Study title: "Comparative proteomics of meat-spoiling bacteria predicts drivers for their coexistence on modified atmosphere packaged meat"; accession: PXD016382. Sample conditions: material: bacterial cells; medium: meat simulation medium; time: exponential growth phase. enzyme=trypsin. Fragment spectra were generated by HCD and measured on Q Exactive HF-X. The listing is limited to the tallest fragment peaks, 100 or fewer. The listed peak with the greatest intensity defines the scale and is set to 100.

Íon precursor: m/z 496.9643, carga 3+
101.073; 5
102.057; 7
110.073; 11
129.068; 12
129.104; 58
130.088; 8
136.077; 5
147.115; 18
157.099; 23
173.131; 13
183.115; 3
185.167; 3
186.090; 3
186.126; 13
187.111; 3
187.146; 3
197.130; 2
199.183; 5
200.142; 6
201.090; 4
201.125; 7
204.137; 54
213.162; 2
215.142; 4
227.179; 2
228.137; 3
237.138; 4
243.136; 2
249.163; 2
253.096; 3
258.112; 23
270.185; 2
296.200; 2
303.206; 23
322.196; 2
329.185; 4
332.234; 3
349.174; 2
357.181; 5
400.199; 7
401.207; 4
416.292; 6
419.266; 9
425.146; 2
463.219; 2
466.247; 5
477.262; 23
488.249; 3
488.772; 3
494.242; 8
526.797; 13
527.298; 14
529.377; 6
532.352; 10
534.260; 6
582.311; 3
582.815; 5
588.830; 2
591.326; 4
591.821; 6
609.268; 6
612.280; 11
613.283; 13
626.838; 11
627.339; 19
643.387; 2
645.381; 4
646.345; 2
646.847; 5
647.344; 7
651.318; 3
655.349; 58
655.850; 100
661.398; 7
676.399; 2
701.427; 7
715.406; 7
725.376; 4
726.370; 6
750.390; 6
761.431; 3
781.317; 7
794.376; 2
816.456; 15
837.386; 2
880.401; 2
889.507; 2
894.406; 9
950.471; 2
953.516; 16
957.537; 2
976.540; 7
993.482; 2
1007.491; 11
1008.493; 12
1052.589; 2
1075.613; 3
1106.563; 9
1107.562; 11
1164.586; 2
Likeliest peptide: AKLTVSDLELSGKK [very high]
Calculated mass: 1487.8559 Da
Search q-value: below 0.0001
Precursor neutral mass: 1487.871 Da
Order taken from the database: A1-K2, G12-K13
Fragment matches:
y1-H2O	129.104
y1	147.115
b10-NH3 2+	527.298
y5	532.352
y4	419.266
y1-NH3	130.088
imm E	102.057
y9	976.540
y6	661.398
b7	715.406
b2	200.142
y12 2+	645.381
b2-NH3	183.115
y3	332.234
y9 2+	488.772
y10	1075.613
y8	889.507
y6-H2O 2+	322.196
y11 2+	588.830
b9	957.537
b3-NH3	296.200
y6-H2O	643.387
Probably co-isolated: RAGDPDILIANSDK, 3+, precursor 495.60. Ions: y3 349.174, b4 400.199, y4 463.219, y5 534.260, b6 612.280, y6 647.344